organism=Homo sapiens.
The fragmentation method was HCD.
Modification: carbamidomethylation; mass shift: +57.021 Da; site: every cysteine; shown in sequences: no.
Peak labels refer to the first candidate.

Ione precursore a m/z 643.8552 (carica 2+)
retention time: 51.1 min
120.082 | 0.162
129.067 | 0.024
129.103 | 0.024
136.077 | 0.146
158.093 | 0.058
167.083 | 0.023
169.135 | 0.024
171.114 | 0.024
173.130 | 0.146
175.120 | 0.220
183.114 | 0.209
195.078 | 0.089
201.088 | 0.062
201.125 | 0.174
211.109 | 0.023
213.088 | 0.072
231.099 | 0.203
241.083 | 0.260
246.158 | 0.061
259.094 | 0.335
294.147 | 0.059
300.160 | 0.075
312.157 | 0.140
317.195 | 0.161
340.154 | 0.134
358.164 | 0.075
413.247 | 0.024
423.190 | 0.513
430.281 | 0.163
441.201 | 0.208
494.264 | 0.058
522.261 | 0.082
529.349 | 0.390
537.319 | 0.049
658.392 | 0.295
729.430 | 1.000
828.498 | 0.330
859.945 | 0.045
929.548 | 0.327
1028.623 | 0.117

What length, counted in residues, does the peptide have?
12 residues in total.

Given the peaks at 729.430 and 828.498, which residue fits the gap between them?
Delta = 99.068; match: valine (V) (residue mass 99.068).

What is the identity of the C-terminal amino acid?
Arginine, symbol R.

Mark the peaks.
[(175.12, "y1 +R"), (246.16, "y2 +A"), (317.20, "y3 +A"), (430.28, "y4 +L"), (529.35, "y5 +V"), (658.39, "y6 +E"), (729.43, "y7 +A"), (828.50, "y8 +V"), (929.55, "y9 +T"), (1028.62, "y10 +V"), (259.09, "b2 +EE"), (358.16, "b3 +V"), (158.09, "y1-17"), (241.08, "b2-18"), (340.15, "b3-18"), (441.20, "b4-18"), (231.10, "a2"), (171.11, "internal VA"), (173.13, "internal VT-28"), (183.11, "internal VT-18"), (201.09, "internal AE"), (201.13, "internal VT")]

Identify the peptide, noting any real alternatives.
EEVTVAEVLAAR, 0.99

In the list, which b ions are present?
b2 and b3.

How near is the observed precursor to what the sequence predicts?
Error in ppm: +6.3 (calculated m/z 643.8512).

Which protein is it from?
Arylsulfatase A (ARSA, P15289), residues 103 to 114.